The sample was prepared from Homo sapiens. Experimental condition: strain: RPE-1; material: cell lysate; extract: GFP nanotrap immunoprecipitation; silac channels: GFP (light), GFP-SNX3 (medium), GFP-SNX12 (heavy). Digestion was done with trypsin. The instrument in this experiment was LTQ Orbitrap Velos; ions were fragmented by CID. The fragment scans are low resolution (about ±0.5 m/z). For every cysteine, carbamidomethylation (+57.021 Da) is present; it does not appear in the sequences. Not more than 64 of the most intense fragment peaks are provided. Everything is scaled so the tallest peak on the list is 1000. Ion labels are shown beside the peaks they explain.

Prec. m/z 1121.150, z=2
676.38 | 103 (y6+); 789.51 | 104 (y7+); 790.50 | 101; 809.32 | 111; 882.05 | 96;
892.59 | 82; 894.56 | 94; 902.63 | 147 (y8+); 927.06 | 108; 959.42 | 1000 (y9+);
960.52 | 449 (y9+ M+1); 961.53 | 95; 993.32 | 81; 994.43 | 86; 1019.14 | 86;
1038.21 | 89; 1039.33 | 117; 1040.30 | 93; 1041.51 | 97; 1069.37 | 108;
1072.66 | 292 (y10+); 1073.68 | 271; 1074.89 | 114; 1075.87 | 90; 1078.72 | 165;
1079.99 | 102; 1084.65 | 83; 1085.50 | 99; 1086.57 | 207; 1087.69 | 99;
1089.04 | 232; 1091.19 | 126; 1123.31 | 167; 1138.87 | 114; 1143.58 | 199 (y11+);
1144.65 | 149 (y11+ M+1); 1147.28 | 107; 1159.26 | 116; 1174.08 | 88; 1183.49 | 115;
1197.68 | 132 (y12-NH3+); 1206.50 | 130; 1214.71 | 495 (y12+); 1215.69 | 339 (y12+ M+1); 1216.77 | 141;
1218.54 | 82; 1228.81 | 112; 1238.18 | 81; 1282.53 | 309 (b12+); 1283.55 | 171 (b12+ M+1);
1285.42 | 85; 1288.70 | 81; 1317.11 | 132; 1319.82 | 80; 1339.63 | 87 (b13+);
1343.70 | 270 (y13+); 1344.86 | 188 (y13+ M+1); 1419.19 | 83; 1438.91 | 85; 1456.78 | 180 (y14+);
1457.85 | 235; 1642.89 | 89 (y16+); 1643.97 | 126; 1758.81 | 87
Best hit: LQELDGELEAALGLLDIILAK(+4.03) (confidence 99%)
Mods: a SILAC label on K21
Molecular formula: C101H169[2H]4N23O33
Share of listed intensity explained: 47%
Bonds covered: 10 of 20
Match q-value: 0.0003
Protein: Stalled ribosome sensor GCN1 (GCN1, Q92616)
Residues whose order the peaks leave open: L1-D5, G6-E7, D16-K21